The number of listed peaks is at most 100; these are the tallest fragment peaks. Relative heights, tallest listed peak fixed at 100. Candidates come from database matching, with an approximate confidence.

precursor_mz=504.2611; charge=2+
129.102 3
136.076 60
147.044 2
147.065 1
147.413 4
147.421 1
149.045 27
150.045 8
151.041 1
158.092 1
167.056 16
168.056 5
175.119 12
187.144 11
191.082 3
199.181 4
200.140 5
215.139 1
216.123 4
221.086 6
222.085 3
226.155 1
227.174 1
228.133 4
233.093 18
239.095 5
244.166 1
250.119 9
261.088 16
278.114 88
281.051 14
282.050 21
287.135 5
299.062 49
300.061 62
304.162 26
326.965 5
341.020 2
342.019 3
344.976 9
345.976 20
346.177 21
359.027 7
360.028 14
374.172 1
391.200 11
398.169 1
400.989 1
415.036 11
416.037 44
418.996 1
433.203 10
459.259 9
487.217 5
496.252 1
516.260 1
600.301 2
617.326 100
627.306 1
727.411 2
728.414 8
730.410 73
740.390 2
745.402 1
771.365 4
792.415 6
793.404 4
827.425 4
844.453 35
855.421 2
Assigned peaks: y1 175.12 | y2 304.16 | y3 433.20 | y5 617.33 | y6 730.41 | y7 844.45 | b2 278.11 | b3 391.20 | y1-NH3 158.09 | y2-NH3 287.14 | y4-NH3 487.22 | y5-NH3 600.30 | y7-NH3 827.43 | b2-NH3 261.09 | b3-NH3 374.17 | a2 250.12 | internal IL-CO 199.18 | internal NI-CO 200.14 | internal IL 227.17 | internal NI 228.13 | imm Y 136.08
Best candidate: YNILAEER - firm, 99%
Formula: C44H70N12O15
Theoretical neutral mass: 1006.5084 Da
Precursor mass error: -0.7 ppm
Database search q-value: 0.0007
Protein match: Shootin-1-like (LOC113494772, A0A7E5VL72)
Species: Trichoplusia ni
Observed mass: 1006.508 Da

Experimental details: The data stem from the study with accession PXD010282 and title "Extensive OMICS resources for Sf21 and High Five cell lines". The study's record names Spodoptera frugiperda and Trichoplusia ni. Sample conditions: strain: High Five; material: cells; extract: tryptic peptides, high pH reversed-phase prefractionated; method: MaxQuant Andromeda peak list, HCD FTMS. The protease used was trypsin. Processing: isotope clusters collapsed and converted to charge 1; other peaks left as measured.